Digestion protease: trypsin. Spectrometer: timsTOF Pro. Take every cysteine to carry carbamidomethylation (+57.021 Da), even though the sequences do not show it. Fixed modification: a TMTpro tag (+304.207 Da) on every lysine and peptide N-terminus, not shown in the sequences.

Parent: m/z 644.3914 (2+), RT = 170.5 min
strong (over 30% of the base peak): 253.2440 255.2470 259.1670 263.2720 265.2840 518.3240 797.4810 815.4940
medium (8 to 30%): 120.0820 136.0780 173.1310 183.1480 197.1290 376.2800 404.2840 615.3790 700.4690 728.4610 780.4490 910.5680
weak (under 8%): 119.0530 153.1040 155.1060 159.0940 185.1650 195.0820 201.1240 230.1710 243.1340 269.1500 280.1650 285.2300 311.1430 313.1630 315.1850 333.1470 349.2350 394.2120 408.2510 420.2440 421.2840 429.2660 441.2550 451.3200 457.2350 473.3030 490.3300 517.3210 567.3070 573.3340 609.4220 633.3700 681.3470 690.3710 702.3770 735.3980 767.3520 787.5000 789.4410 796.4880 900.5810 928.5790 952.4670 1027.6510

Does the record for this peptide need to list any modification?
None.

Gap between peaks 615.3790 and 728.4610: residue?
The difference is 113.0820, which corresponds to leucine or isoleucine (L/I), residue mass 113.0841.

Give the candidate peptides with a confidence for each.
VNPLSLVEI (confidence 0.99)

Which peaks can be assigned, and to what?
243.13 y2-H2O; 404.28 b1; 473.30 y4; 490.33 a2; 518.32 b2; 615.38 b3; 700.47 a4; 728.46 b4; 787.50 a5; 797.48 b5-H2O; 815.49 b5; 900.58 a6; 910.57 b6-H2O; 928.58 b6; 1027.65 b7

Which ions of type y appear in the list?
y4.

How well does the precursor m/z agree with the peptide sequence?
The expected m/z is 644.3958, making the error -6.8 ppm.

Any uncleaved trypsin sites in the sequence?
There are none.

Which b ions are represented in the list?
b1, b2, b3, b4, b5, b6 and b7.